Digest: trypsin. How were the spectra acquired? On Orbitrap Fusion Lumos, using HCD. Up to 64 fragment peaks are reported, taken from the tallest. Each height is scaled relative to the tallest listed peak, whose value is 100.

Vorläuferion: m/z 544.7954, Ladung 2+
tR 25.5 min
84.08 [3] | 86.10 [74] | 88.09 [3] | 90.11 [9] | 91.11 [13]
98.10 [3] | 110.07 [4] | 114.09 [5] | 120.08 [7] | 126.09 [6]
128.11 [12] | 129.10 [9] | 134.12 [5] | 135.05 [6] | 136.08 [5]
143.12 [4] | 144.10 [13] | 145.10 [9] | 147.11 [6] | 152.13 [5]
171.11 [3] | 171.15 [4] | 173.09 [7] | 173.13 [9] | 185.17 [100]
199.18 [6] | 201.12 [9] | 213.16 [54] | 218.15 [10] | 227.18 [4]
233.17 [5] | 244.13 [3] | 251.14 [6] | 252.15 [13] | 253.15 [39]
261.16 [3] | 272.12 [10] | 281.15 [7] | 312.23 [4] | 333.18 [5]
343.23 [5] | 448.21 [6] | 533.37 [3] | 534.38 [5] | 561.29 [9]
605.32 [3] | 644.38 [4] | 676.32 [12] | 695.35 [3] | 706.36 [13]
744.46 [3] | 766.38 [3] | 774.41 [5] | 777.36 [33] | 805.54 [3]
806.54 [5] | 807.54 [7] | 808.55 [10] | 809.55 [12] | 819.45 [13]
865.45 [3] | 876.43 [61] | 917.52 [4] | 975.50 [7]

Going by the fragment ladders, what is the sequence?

From precursor m/z 544.7954 and charge 2+, the neutral mass comes to 1087.576 Da.

From a start of water plus a proton (19.018), the y ions read from the C-terminal end:
y1 147.11: +128.09 = K
y2 218.15: +71.04 = A
y3 333.18: +115.03 = D
y4 448.21: +115.03 = D
y5 561.29: +113.08 = L/I
y6 676.32: +115.03 = D
y7 777.36: +101.04 = T
y8 876.43: +99.07 = V
y9 975.50: +99.07 = V
From the end of the y ladder to the whole peptide (MH+): 113.08 = L/I

Series: b; read from: N-terminus; start: a proton (1.007):
b2 213.16: +212.15 = tentatively L/I + V, order unknown
b3 312.23: +99.07 = V

The match is IVVTDIDDAK (calculated mass 1087.576 Da). Telling L from I takes more than these masses.

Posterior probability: 99%
Peak labels:
- imm K-NH3, 84.08
- imm L/I, 86.10
- y1-H2O+, 129.10
- y1+, 147.11
- a2+, 185.17
- y2-NH3+, 201.12
- b2+, 213.16
- y2+, 218.15
- y5++, 281.15
- b3+, 312.23
- y3+, 333.18
- y4+, 448.21
- y5+, 561.29
- y6+, 676.32
- y7+, 777.36
- y8+, 876.43
- y9+, 975.50